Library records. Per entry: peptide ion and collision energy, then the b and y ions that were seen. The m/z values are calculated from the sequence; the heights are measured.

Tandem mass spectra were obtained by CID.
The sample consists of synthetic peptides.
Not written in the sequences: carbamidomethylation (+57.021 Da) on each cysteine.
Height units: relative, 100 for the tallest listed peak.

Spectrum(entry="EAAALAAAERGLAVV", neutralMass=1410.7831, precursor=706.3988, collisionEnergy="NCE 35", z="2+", msms=[(201.087, 1, "b(2)"), (217.155, 2, "y(2)"), (272.124, 1, "b(3)"), (288.192, 4, "y(3)"), (343.161, 1, "b(4)"), (372.224, 1, "y(7)++"), (401.276, 1, "y(4)"), (443.261, 1, "y(9)++"), (456.245, 1, "b(5)"), (458.297, 1, "y(5)"), (477.754, 1, "b(10)++"), (506.265, 2, "b(11)++"), (527.282, 3, "b(6)"), (535.322, 1, "y(11)++"), (562.807, 19, "b(12)++"), (598.320, 90, "b(7)"), (598.325, 90, "b(13)++"), (606.359, 1, "y(13)++"), (614.398, 3, "y(6)"), (647.859, 100, "b(14)++"), (669.357, 3, "b(8)"), (743.441, 3, "y(7)"), (798.399, 2, "b(9)"), (814.478, 3, "y(8)"), (885.515, 3, "y(9)"), (954.500, 6, "b(10)"), (956.552, 3, "y(10)"), (1011.522, 3, "b(11)"), (1069.636, 1, "y(11)"), (1124.606, 23, "b(12)"), (1140.674, 1, "y(12)"), (1195.643, 19, "b(13)"), (1211.711, 1, "y(13)"), (1282.748, 1, "y(14)"), (1294.711, 1, "b(14)")])

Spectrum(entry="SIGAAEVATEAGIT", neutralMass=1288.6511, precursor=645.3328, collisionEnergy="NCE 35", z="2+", msms=[(201.123, 2, "b(2)"), (233.150, 3, "y(2)"), (258.145, 2, "b(3)"), (290.171, 3, "y(3)"), (329.182, 4, "b(4)"), (361.208, 10, "y(4)"), (400.219, 8, "b(5)"), (490.251, 11, "y(5)"), (529.262, 39, "b(6)"), (591.298, 31, "y(6)"), (628.330, 66, "b(7)"), (662.336, 26, "y(7)"), (699.367, 26, "b(8)"), (761.404, 22, "y(8)"), (800.415, 14, "b(9)"), (890.447, 8, "y(9)"), (929.457, 19, "b(10)"), (961.484, 6, "y(10)"), (1000.495, 18, "b(11)"), (1032.521, 1, "y(11)"), (1057.516, 100, "b(12)"), (1089.542, 4, "y(12)"), (1170.600, 25, "b(13)")])

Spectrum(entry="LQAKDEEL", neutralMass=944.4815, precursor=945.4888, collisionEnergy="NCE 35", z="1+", msms=[(313.187, 5, "b(3)"), (441.282, 7, "b(4)"), (505.214, 1, "y(4)"), (556.309, 28, "b(5)"), (633.309, 27, "y(5)"), (685.352, 45, "b(6)"), (704.346, 78, "y(6)"), (814.394, 100, "b(7)"), (832.405, 8, "y(7)")])

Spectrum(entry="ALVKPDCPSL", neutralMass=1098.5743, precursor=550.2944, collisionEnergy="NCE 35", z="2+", msms=[(185.128, 19, "b(2)"), (219.134, 4, "y(2)"), (255.176, 1, "b(5)++"), (284.197, 23, "b(3)"), (312.689, 1, "b(6)++"), (316.187, 51, "y(3)"), (392.705, 3, "b(7)++"), (412.292, 10, "b(4)"), (441.231, 12, "b(8)++"), (458.234, 37, "y(8)++"), (476.217, 30, "y(4)"), (484.747, 70, "b(9)++"), (509.345, 1, "b(5)"), (514.776, 2, "y(9)++"), (591.244, 1, "y(5)"), (624.372, 10, "b(6)"), (688.297, 47, "y(6)"), (784.402, 100, "b(7)"), (816.392, 64, "y(7)"), (881.455, 8, "b(8)"), (915.460, 46, "y(8)"), (968.487, 9, "b(9)")])

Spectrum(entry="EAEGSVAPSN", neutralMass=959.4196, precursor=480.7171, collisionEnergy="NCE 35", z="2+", msms=[(201.087, 1, "b(2)"), (220.093, 2, "y(2)"), (317.146, 100, "y(3)"), (330.130, 2, "b(3)"), (387.151, 3, "b(4)"), (388.183, 77, "y(4)"), (474.183, 7, "b(5)"), (487.251, 2, "y(5)"), (573.251, 70, "b(6)"), (574.283, 17, "y(6)"), (631.305, 5, "y(7)"), (644.289, 93, "b(7)"), (741.341, 2, "b(8)"), (760.347, 1, "y(8)"), (828.373, 9, "b(9)"), (831.384, 1, "y(9)")])

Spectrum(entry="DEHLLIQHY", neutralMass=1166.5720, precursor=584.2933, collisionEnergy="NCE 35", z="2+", msms=[(182.081, 1, "y(1)"), (245.077, 1, "b(2)"), (248.114, 2, "b(4)++"), (280.645, 1, "y(4)++"), (319.140, 30, "y(2)"), (337.187, 1, "y(5)++"), (361.198, 1, "b(6)++"), (382.136, 38, "b(3)"), (393.729, 1, "y(6)++"), (425.227, 1, "b(7)++"), (447.199, 10, "y(3)"), (462.259, 100, "y(7)++"), (493.756, 59, "b(8)++"), (495.220, 40, "b(4)"), (526.780, 28, "y(8)++"), (560.283, 37, "y(4)"), (608.304, 36, "b(5)"), (673.367, 58, "y(5)"), (721.388, 29, "b(6)"), (786.451, 40, "y(6)"), (849.446, 33, "b(7)"), (923.510, 6, "y(7)"), (986.505, 3, "b(8)"), (1052.552, 1, "y(8)")])

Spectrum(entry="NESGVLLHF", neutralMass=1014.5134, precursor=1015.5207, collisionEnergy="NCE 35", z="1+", msms=[(303.145, 13, "y(2)"), (331.125, 1, "b(3)"), (388.146, 1, "b(4)"), (416.229, 15, "y(3)"), (487.215, 4, "b(5)"), (529.313, 17, "y(4)"), (600.299, 9, "b(6)"), (628.382, 3, "y(5)"), (685.403, 12, "y(6)"), (713.383, 20, "b(7)"), (772.435, 32, "y(7)"), (850.442, 100, "b(8)"), (901.478, 4, "y(8)")])

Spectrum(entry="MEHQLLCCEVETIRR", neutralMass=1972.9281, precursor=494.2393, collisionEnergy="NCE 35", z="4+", msms=[(166.114, 1, "y(2)++"), (175.119, 1, "y(1)"), (182.455, 1, "y(4)+++"), (222.656, 1, "y(3)++"), (225.470, 1, "y(5)+++"), (258.492, 1, "y(6)+++"), (261.090, 1, "b(2)"), (263.608, 1, "b(4)++"), (273.180, 2, "y(4)++"), (301.507, 1, "y(7)+++"), (320.150, 3, "b(5)++"), (331.220, 1, "y(2)"), (337.701, 2, "y(5)++"), (354.850, 6, "y(8)+++"), (376.692, 9, "b(6)++"), (387.235, 9, "y(6)++"), (398.149, 2, "b(3)"), (451.756, 9, "y(7)++"), (456.707, 4, "b(7)++"), (483.583, 1, "y(11)+++"), (526.208, 3, "b(4)"), (526.269, 3, "y(12)+++"), (536.722, 2, "b(8)++"), (545.352, 1, "y(4)"), (571.956, 5, "y(13)+++"), (600.613, 1, "b(14)+++"), (601.244, 2, "b(9)++"), (611.787, 100, "y(9)++"), (639.292, 12, "b(5)"), (650.778, 1, "b(10)++"), (668.329, 15, "y(10)++"), (674.394, 1, "y(5)"), (715.299, 1, "b(11)++"), (724.871, 1, "y(11)++"), (752.376, 7, "b(6)"), (773.463, 1, "y(6)"), (788.900, 1, "y(12)++"), (822.365, 1, "b(13)++"), (857.430, 1, "y(13)++"), (900.416, 1, "b(14)++"), (902.505, 1, "y(7)"), (912.407, 2, "b(7)"), (1072.437, 1, "b(8)"), (1201.480, 1, "b(9)")])